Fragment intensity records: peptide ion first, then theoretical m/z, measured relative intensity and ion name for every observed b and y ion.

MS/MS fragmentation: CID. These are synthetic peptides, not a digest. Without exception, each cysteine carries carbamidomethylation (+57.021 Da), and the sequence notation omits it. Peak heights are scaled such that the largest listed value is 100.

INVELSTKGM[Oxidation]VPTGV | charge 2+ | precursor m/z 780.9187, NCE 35
1188.629 <100> (b11); 373.208 <56> (y4);
992.508 <16> (y10); 676.333 <14> (y7);
1089.561 <13> (b10); 472.277 <9> (y5);
722.379 <9> (b14++); 885.504 <9> (b8);
1105.592 <7> (y11); 693.869 <7> (b13++);
905.476 <7> (y9); 569.329 <6> (b5);
456.245 <5> (b4); 1234.635 <5> (y12);
804.428 <5> (y8); 667.355 <4> (y13++);
757.409 <4> (b7); 656.361 <3> (b6);
276.155 <2> (y3); 327.203 <2> (b3);
643.345 <2> (b12++); 942.525 <2> (b9);
594.818 <2> (b11++); 1333.703 <2> (y13);
724.377 <1> (y14++); 553.300 <1> (y11++);
619.312 <1> (y6); 228.134 <1> (b2);
545.284 <1> (b10++); 453.242 <1> (y9++);
1285.682 <1> (b12); 443.256 <1> (b8++);
1386.730 <1> (b13); 1443.751 <1> (b14);
1447.746 <1> (y14)

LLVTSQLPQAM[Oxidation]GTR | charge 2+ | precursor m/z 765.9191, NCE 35
776.372 <100> (y7); 755.466 <42> (b7);
889.456 <31> (y8); 652.835 <14> (y12++);
642.382 <14> (b6); 1104.547 <12> (y10);
1017.515 <11> (y9); 603.301 <9> (y11++);
1205.594 <9> (y11); 551.261 <6> (y5);
1198.650 <5> (b11); 480.223 <4> (y4);
333.188 <4> (y3); 1051.615 <3> (b10);
980.578 <3> (b9); 427.292 <3> (b4);
326.244 <2> (b3); 679.319 <2> (y6);
514.324 <2> (b5); 1356.719 <2> (b13);
1304.663 <2> (y12); 552.777 <2> (y10++);
227.175 <2> (b2); 852.519 <1> (b8);
709.377 <1> (y13++); 509.261 <1> (y9++);
1255.672 <1> (b12); 388.690 <1> (y7++);
276.167 <1> (y2); 445.232 <1> (y8++)

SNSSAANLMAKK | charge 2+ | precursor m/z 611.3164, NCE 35
510.779 <100> (y10++); 775.449 <83> (y7);
846.487 <53> (y8); 933.519 <52> (y9);
1020.551 <47> (y10); 704.412 <38> (y6);
567.800 <32> (y11++); 477.285 <26> (y4);
590.369 <25> (y5); 346.245 <21> (y3);
202.082 <20> (b2); 745.348 <14> (b8);
289.114 <14> (b3); 1075.520 <11> (b11);
518.221 <10> (b6); 275.208 <9> (y2);
467.263 <8> (y9++); 947.425 <8> (b10);
876.388 <8> (b9); 447.183 <6> (b5);
376.146 <5> (b4); 423.747 <5> (y8++);
538.264 <5> (b11++); 388.228 <4> (y7++);
632.263 <3> (b7); 1134.594 <1> (y11)

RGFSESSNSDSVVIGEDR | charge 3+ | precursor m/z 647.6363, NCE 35
733.350 <100> (b14++); 476.210 <86> (y4);
676.807 <48> (b13++); 589.294 <42> (y5);
688.362 <35> (y6); 761.860 <29> (b15++);
627.273 <28> (b12++); 534.223 <21> (b10++);
419.188 <15> (y3); 826.382 <13> (b16++);
639.302 <10> (y12++); 577.273 <7> (b5);
344.685 <7> (y6++); 864.390 <6> (y16++);
874.463 <6> (y8); 577.739 <6> (b11++);
787.431 <5> (y7); 1253.539 <4> (b12);
595.786 <4> (y11++); 290.146 <4> (y2);
394.219 <3> (y7++); 1154.471 <3> (b11);
1352.608 <2> (b13); 1067.439 <2> (b10);
865.380 <2> (b8); 747.339 <2> (y14++);
538.765 <2> (y10++); 664.305 <2> (b6);
751.337 <2> (b7); 989.490 <2> (y9);
682.818 <2> (y13++); 495.249 <2> (y9++);
1076.522 <1> (y10); 448.230 <1> (b4);
952.412 <1> (b9); 433.194 <1> (b8++);
361.198 <1> (b3); 214.130 <1> (b2);
295.151 <1> (y5++); 289.140 <1> (b5++);
376.172 <1> (b7++); 224.619 <1> (b4++);
1190.565 <1> (y11)

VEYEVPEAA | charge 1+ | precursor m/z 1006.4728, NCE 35
917.425 <100> (b8); 387.187 <74> (y4);
620.293 <50> (b5); 521.224 <15> (b4);
846.388 <15> (b7); 392.182 <9> (b3);
717.345 <7> (b6); 778.362 <7> (y7);
486.256 <3> (y5); 615.298 <2> (y6)